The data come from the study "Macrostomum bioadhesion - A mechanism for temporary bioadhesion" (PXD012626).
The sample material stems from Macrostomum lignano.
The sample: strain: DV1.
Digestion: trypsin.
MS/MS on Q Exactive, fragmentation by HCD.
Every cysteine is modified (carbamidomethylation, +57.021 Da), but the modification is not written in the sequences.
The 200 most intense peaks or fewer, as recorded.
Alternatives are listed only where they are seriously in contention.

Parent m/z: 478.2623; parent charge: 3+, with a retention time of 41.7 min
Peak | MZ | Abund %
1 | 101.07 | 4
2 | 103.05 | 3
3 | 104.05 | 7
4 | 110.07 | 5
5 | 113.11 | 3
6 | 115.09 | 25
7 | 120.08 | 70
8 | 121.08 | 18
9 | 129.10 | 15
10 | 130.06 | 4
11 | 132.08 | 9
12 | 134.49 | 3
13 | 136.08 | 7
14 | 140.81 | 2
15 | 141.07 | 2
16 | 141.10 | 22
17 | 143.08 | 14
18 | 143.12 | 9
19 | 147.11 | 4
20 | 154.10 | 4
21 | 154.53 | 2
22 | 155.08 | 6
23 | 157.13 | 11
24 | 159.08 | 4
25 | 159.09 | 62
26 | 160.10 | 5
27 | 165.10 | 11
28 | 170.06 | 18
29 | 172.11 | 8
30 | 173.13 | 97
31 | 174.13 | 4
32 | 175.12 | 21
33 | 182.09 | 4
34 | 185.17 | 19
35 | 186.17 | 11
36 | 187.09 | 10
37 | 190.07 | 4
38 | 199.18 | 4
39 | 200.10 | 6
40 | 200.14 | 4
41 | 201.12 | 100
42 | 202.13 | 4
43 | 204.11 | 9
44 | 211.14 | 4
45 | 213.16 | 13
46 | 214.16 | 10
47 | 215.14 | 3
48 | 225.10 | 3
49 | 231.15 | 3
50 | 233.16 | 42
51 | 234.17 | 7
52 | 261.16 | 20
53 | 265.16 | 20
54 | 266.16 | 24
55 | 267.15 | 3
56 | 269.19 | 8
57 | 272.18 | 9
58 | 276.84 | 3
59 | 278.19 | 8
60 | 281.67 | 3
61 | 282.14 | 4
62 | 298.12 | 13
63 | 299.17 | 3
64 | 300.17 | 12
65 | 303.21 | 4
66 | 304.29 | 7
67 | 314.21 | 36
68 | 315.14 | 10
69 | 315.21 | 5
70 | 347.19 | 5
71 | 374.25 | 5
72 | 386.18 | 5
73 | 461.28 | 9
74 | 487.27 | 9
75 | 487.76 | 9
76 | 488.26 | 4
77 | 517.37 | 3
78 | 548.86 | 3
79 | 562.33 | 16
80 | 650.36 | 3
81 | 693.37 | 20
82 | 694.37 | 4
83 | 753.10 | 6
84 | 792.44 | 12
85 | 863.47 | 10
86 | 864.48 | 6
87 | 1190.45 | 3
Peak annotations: 175.12 y1, 303.21 y2, 374.25 y3, 461.28 y4, 231.15 y4 2+, 562.33 y5, 281.67 y5 2+, 693.37 y6, 347.19 y6 2+, 792.44 y7, 863.47 y8, 143.08 b2, 487.27 y9-H2O 2+, 115.09 a2, 299.17 internal QAV, 386.18 internal WQA, 101.07 immonium Q, 104.05 immonium M, 159.09 immonium W, 160.10 immonium W 13C, 694.37 y6 13C, 864.48 y8 13C
Leading candidate: AALWQAVMTSAKR
Conf.: confident, 99%
Share of listed intensity explained: 24%
Neutral mass: 1431.765 Da
Order not shown by the fragments: L3-Q5